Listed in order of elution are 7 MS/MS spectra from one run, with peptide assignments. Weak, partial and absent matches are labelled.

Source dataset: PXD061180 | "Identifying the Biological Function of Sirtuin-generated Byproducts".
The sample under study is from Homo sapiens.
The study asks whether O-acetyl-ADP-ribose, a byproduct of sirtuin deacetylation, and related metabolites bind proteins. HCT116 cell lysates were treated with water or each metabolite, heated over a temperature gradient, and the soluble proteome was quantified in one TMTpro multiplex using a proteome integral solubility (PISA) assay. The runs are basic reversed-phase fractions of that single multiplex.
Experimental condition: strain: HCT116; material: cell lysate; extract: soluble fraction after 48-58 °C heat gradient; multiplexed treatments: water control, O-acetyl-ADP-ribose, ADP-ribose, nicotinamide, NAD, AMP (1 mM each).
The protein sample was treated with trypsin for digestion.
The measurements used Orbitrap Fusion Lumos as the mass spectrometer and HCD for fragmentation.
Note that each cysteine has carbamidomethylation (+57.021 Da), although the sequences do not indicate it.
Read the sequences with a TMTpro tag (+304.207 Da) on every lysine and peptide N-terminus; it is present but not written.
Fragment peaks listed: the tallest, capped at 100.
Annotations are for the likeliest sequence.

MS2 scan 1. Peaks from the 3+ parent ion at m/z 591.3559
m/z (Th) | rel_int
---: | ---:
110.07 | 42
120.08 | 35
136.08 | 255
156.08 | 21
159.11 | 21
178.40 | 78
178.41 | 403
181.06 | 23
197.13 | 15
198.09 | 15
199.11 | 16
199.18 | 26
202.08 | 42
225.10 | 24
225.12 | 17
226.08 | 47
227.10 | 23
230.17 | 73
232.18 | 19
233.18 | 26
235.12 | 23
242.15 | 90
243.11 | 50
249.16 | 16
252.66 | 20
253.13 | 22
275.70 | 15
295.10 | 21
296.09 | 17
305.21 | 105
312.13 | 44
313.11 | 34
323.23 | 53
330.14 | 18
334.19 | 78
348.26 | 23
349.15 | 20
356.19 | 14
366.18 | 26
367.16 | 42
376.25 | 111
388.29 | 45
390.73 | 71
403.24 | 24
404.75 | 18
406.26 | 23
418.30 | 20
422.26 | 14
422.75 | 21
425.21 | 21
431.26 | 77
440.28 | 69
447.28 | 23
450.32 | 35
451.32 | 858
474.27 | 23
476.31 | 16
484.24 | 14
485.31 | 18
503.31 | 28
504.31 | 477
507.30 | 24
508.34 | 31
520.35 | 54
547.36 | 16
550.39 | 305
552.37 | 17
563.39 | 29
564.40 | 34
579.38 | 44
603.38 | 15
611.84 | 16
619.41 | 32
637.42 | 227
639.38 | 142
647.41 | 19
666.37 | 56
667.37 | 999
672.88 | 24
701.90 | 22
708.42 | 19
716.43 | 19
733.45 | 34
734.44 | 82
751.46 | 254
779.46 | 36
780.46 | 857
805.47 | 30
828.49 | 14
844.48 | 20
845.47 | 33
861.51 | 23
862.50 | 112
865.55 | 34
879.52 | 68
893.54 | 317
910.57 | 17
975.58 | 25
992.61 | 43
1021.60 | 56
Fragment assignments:
451.32: y1+ +K
550.39: y2+ +V
275.70: y2++
637.42: y3+ +S
751.46: y4+ +N
879.52: y5+ +Q
992.61: y6+ +L
376.25: b1+ +A
504.31: b2+ +Q
667.37: b3+ +Y
780.46: b4+ +L
893.54: b5+ +L
1021.60: b6+ +Q
619.41: y3-H2O+
733.45: y4-H2O+
734.44: y4-NH3+
861.51: y5-H2O+
862.50: y5-NH3+
431.26: y5-H2O++
975.58: y6-NH3+
348.26: a1+
476.31: a2+
639.38: a3+
865.55: a5+
202.08: NS internal
242.15: LQ internal
243.11: QN internal
312.13: QNS-H2O internal
330.14: QNS internal
356.19: LQN internal
136.08: Y immonium
305.21: cleaved tag
Proposed peptide: AQYLLQNSVK
P(correct): 0.99
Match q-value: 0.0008; Protein match: Heterogeneous nuclear ribonucleoprotein K (HNRNPK, P61978); Species: Homo sapiens; Peptide ends: one end was not made by the enzyme

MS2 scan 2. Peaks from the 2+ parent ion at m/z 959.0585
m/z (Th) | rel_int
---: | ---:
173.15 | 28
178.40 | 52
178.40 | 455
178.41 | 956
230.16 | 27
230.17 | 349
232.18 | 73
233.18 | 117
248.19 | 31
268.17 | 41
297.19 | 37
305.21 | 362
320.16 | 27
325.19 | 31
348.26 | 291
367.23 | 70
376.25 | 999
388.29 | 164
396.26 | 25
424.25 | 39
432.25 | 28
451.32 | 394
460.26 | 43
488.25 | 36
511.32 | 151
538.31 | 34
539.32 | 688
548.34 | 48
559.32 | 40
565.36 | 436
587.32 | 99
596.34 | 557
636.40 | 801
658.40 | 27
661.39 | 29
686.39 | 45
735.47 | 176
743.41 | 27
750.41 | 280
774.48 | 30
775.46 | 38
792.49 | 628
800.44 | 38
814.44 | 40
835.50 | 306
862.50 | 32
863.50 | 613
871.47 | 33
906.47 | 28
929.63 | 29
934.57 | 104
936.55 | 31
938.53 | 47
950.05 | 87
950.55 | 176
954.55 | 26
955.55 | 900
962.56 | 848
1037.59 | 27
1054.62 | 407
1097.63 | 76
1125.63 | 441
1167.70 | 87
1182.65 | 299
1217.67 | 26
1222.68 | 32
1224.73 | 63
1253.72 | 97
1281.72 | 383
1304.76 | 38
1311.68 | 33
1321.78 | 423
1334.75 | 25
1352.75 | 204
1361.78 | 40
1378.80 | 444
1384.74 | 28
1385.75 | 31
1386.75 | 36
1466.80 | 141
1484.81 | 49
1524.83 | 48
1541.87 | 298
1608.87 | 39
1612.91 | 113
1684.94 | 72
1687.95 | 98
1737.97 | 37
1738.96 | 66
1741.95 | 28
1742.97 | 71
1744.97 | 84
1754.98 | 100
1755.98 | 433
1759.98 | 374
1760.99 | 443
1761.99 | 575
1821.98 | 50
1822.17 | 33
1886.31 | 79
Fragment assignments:
451.32: y1+ +K
565.36: y2+ +N
636.40: y3+ +A
735.47: y4+ +V
792.49: y5+ +G
955.55: y6+ +Y
1054.62: y7+ +V
1167.70: y8+ +L
1224.73: y9+ +G
1321.78: y10+ +P
661.39: y10++
1378.80: y11+ +G
1541.87: y12+ +Y
376.25: b1+ +A
539.32: b2+ +Y
596.34: b3+ +G
750.41: b5+ +PG
863.50: b6+ +L
962.56: b7+ +V
1125.63: b8+ +Y
1182.65: b9+ +G
1281.72: b10+ +V
1352.75: b11+ +A
1466.80: b12+ +N
548.34: y2-NH3+
775.46: y5-NH3+
938.53: y6-NH3+
1037.59: y7-NH3+
1304.76: y10-NH3+
1361.78: y11-NH3+
1524.83: y12-NH3+
1334.75: b11-H2O+
348.26: a1+
511.32: a2+
835.50: a6+
934.57: a7+
1097.63: a8+
1253.72: a10+
950.05: prec-H2O++
950.55: prec-NH3++
268.17: PGL internal
320.16: VYG internal
325.19: GPGL internal
367.23: PGLV internal
587.32: PGLVYG internal
305.21: cleaved tag
Proposed peptide: AYGPGLVYGVANK
P(correct): 0.99
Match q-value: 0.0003; Protein match: Filamin-B (FLNB, O75369); Species: Homo sapiens; Peptide ends: one end was not made by the enzyme

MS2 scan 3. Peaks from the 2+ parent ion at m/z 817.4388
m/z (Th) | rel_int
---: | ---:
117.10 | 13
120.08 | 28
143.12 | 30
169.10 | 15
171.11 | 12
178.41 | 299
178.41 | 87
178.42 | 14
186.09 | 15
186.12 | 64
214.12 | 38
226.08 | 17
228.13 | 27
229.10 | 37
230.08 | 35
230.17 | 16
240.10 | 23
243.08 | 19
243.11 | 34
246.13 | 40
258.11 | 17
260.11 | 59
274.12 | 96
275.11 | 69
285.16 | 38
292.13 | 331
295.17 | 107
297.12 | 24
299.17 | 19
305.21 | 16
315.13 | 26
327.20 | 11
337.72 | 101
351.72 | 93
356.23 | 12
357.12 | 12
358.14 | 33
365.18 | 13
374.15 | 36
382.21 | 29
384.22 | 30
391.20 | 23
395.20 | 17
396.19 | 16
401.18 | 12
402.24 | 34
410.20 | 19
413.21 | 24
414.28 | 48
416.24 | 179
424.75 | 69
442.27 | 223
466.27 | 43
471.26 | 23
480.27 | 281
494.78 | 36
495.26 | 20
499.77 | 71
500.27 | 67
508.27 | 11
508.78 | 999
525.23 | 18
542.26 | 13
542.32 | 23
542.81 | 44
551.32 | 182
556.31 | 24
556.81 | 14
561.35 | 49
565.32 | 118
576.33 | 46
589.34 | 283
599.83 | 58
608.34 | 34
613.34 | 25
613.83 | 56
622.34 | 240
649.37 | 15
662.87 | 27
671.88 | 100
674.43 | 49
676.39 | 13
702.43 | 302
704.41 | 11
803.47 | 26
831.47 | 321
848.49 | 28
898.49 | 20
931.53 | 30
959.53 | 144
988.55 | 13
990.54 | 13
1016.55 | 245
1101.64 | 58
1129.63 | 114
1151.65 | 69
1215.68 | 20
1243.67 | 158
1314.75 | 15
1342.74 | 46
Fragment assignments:
292.13: y2+ +CL
391.20: y3+ +V
442.27: b1+ +H
589.34: b2+ +F
702.43: b3+ +I
831.47: b4+ +E
959.53: b5+ +Q
480.27: b5++
1016.55: b6+ +G
508.78: b6++
1129.63: b7+ +I
565.32: b7++
1243.67: b8+ +N
622.34: b8++
1342.74: b9+ +V
671.88: b9++
274.12: y2-H2O+
471.26: b5-H2O++
499.77: b6-H2O++
500.27: b6-NH3++
556.31: b7-H2O++
556.81: b7-NH3++
613.34: b8-H2O++
613.83: b8-NH3++
662.87: b9-H2O++
414.28: a1+
561.35: a2+
674.43: a3+
803.47: a4+
931.53: a5+
988.55: a6+
1101.64: a7+
1215.68: a8+
1314.75: a9+
143.12: GI-CO internal
171.11: GI internal
186.09: QG internal
186.12: NV-CO internal
214.12: NV internal
228.13: IN internal
240.10: EQ-H2O internal
258.11: EQ internal
260.11: VC internal
285.16: GIN internal
297.12: EQG-H2O internal
299.17: QGI internal
315.13: EQG internal
327.20: INV internal
374.15: NVC internal
384.22: GINV internal
413.21: QGIN internal
120.08: F immonium
305.21: cleaved tag
Proposed peptide: HFIEQGINVCL
P(correct): 0.99
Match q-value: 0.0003; Protein match: Aspartate aminotransferase, mitochondrial (GOT2, P00505); Species: Homo sapiens; Peptide ends: one end was not made by the enzyme

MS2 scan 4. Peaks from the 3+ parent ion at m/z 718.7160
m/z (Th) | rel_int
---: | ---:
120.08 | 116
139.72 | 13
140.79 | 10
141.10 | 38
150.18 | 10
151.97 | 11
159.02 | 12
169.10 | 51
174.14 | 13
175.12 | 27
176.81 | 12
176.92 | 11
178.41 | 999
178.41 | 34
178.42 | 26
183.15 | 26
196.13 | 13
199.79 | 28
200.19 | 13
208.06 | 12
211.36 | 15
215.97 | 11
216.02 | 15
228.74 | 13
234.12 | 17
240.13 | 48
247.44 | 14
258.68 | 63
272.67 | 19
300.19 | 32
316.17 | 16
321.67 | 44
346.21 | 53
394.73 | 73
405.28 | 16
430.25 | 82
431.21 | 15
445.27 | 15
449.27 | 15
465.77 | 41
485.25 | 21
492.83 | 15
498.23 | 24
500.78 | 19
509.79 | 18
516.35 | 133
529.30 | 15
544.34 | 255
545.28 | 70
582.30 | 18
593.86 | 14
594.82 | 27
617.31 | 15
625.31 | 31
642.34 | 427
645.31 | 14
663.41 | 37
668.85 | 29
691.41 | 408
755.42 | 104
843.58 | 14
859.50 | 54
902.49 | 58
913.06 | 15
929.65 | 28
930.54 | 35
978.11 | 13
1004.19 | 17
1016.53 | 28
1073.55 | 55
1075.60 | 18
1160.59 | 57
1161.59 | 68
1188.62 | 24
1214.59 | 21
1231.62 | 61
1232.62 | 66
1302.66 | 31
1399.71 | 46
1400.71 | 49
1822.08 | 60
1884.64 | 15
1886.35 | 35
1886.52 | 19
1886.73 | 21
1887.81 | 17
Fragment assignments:
175.12: y1+ +R
545.28: y4+ +PSW
642.34: y5+ +P
321.67: y5++
902.49: y7+ +FL
1016.53: y8+ +N
1073.55: y9+ +G
1160.59: y10+ +S
1231.62: y11+ +A
1302.66: y12+ +A
1399.71: b11+
431.21: y3-NH3+
625.31: y5-NH3+
1214.59: y11-NH3+
445.27: b2-CH4SO+
544.34: b3-CH4SO+
691.41: b4-CH4SO+
859.50: b6-CH4SO+
930.54: b7-CH4SO+
240.13: PAA internal
316.17: FPA internal
498.23: PAASGN internal
120.08: F immonium
1161.59: y10+ isotope
1232.62: y11+ isotope
1400.71: b11+ isotope
Proposed peptide: M[Oxidation]GVFPAASGNFLPPSWR
P(correct): 0.90
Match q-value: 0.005; Protein match: 5'-3' exoribonuclease 2 (XRN2, Q9H0D6); Species: Homo sapiens; Peptide ends: one end was not made by the enzyme

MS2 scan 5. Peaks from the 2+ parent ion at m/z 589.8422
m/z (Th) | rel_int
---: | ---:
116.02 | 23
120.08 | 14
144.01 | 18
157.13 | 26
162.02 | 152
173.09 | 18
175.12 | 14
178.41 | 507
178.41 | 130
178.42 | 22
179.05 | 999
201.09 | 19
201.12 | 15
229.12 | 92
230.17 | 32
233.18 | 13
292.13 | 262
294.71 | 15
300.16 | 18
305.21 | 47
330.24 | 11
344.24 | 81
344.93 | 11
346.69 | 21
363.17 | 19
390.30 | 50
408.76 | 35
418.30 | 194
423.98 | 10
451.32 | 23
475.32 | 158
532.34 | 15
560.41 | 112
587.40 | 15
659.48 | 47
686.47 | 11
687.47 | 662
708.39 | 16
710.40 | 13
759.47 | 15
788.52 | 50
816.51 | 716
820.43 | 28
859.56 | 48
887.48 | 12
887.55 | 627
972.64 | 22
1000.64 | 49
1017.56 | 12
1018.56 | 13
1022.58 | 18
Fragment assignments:
179.05: y1+ +C
292.13: y2+ +L
363.17: y3+ +A
418.30: b1+ +I
475.32: b2+ +G
687.47: b4+ +LV
816.51: b5+ +E
887.55: b6+ +A
1000.64: b7+ +L
390.30: a1+
560.41: a3+
659.48: a4+
788.52: a5+
859.56: a6+
972.64: a7+
173.09: EA-CO internal
201.09: EA internal
201.12: VE-CO internal
229.12: VE internal
300.16: VEA internal
305.21: cleaved tag
Proposed peptide: IGLVEALC
P(correct): 0.99
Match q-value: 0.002; Protein match: DnaJ homolog subfamily A member 2 (DNAJA2, O60884); Species: Homo sapiens; Peptide ends: one end was not made by the enzyme

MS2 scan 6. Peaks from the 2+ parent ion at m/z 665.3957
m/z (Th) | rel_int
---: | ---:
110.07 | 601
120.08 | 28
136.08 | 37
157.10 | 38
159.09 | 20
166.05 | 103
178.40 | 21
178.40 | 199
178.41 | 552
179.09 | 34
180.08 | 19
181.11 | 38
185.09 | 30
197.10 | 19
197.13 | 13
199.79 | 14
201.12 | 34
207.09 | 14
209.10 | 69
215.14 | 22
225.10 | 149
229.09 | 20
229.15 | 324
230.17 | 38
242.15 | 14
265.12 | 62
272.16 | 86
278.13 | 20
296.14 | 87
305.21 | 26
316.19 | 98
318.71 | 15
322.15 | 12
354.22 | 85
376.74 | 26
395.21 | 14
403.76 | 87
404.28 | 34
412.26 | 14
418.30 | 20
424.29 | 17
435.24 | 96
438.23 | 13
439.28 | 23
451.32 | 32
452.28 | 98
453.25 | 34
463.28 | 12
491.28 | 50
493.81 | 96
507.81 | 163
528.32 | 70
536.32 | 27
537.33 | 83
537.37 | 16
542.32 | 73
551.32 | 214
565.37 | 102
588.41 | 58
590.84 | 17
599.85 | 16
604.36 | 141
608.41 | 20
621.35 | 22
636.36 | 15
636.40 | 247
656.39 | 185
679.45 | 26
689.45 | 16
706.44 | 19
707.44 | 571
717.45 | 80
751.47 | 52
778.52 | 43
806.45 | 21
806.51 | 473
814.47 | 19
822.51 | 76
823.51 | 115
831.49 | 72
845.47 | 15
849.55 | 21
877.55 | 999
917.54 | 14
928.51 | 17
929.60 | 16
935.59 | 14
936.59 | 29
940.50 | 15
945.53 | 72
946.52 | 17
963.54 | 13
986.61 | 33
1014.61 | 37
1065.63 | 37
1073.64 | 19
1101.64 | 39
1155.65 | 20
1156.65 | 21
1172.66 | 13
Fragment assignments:
229.15: y2+ +PL
316.19: y3+ +S
453.25: y4+ +H
452.28: b1+ +F
565.37: b2+ +L
636.40: b3+ +A
707.44: b4+ +A
806.51: b5+ +V
877.55: b6+ +A
1014.61: b7+ +H
507.81: b7++
1101.64: b8+ +S
551.32: b8++
599.85: b9++ +P
435.24: y4-H2O+
542.32: b8-H2O++
590.84: b9-H2O++
424.29: a1+
537.37: a2+
608.41: a3+
679.45: a4+
778.52: a5+
849.55: a6+
986.61: a7+
1073.64: a8+
656.39: prec-H2O++
157.10: SP-CO internal
181.11: AH-CO internal
185.09: SP internal
197.10: HS-CO internal
207.09: HS-H2O internal
209.10: AH internal
225.10: HS internal
242.15: AAV internal
278.13: AHS-H2O internal
296.14: AHS internal
322.15: HSP internal
395.21: VAHS internal
110.07: H immonium
120.08: F immonium
305.21: cleaved tag
Proposed peptide: FLAAVAHSPL
P(correct): 0.99
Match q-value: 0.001; Protein match: Helicase MOV-10 (MOV10, Q9HCE1); Species: Homo sapiens; Peptide ends: one end was not made by the enzyme

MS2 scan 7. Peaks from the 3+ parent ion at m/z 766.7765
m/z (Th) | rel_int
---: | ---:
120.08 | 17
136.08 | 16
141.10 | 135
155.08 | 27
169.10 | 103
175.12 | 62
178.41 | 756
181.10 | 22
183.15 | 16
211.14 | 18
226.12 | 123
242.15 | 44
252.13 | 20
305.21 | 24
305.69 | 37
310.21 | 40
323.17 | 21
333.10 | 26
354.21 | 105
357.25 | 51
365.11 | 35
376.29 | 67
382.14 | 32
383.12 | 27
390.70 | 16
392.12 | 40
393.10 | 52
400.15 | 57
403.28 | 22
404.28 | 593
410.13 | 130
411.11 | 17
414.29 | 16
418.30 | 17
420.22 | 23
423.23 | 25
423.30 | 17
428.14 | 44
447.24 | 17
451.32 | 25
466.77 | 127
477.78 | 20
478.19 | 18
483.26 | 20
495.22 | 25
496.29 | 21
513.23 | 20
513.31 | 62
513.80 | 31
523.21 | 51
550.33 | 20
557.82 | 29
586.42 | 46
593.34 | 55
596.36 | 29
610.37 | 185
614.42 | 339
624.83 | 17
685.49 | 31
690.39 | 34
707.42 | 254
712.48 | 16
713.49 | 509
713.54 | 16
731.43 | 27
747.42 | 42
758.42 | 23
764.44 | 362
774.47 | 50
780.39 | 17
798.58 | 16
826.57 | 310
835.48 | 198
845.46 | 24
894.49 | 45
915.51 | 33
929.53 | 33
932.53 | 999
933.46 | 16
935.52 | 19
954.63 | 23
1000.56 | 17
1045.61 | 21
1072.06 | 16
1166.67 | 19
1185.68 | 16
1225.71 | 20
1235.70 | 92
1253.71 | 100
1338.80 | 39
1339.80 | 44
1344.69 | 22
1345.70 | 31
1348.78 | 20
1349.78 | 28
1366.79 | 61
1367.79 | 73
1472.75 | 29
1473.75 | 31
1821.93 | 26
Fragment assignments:
175.12: y1+ +R
513.31: y4+ +PQI
610.37: y5+ +P
305.69: y5++
707.42: y6+ +P
354.21: y6++
764.44: y7+ +G
835.48: y8+ +A
932.53: y9+ +P
466.77: y9++
1045.61: y10+ +L
1344.69: y13+ +D[Dehydrated]DS
1472.75: y14+ +Q
404.28: b1+ +V
614.42: b3+ +PI
713.49: b4+ +V
826.57: b5+ +I
954.63: b6+ +Q
1166.67: b8+ +D[Dehydrated]D
1253.71: b9+ +S
1366.79: b10+ +L
496.29: y4-NH3+
593.34: y5-NH3+
690.39: y6-NH3+
747.42: y7-NH3+
915.51: y9-NH3+
557.82: y11-H2O++
1235.70: b9-H2O+
1348.78: b10-H2O+
376.29: a1+
586.42: a3+
685.49: a4+
798.58: a5+
1225.71: a9+
1338.80: a10+
141.10: PA-CO internal
155.08: GP internal
169.10: PA internal
183.15: PI-CO internal
211.14: PI internal
226.12: PQ internal
242.15: IQ internal
252.13: GPP internal
310.21: PIV internal
323.17: PPQ internal
420.22: PPPQ internal
423.30: PIVI internal
428.14: QD[Dehydrated]DS internal
305.21: cleaved tag
1339.80: a10+ isotope
1345.70: y13+ isotope
1349.78: b10-H2O+ isotope
1367.79: b10+ isotope
1473.75: y14+ isotope
Proposed peptide: VPIVIQD[Dehydrated]DSLPAGPPPQIR
P(correct): 0.40
Next best: VPIVIQDD[Dehydrated]SLPAGPPPQIR (confidence 0.40); VPIVIQDDS[Dehydrated]LPAGPPPQIR (confidence 0.10)
These differ only in where the modification sits.
Protein match: SUZ RNA-binding domain-containing (SZRD1, Q7Z422); Species: Homo sapiens